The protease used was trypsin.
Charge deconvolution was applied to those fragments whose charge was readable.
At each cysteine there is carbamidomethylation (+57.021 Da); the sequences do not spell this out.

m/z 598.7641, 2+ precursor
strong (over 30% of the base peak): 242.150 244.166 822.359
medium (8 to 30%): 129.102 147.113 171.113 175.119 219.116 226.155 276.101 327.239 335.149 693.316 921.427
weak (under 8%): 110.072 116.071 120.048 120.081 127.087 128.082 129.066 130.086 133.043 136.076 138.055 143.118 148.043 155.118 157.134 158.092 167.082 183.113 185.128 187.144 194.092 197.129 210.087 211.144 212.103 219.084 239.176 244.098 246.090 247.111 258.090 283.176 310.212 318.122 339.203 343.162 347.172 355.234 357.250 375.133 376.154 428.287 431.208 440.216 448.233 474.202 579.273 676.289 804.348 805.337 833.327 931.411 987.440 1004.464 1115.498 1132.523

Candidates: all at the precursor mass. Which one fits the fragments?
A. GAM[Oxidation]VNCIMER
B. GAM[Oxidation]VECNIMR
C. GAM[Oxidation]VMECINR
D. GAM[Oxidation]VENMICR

D fits best.

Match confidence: firm, 99%
Peak identities: b2 (129.066) | imm C(cam) (133.043) | y1-NH3 (158.092) | y1 (175.119) | b3-CH4SO (212.103) | b3-H2O (258.090) | b3 (276.101) | y2-NH3 (318.122) | y2 (335.149) | int VEN (343.162) | int ENM (375.133) | int M[Oxidation]VE (376.154) | y3-NH3 (431.208) | b5-CH4SO (440.216) | y3 (448.233) | int VENM (474.202) | y4 (579.273) | y5-NH3 (676.289) | y5 (693.316) | y6-H2O (804.348) | y6-NH3 (805.337) | y6 (822.359) | y7 (921.427) | y8-CH4SO (1004.464)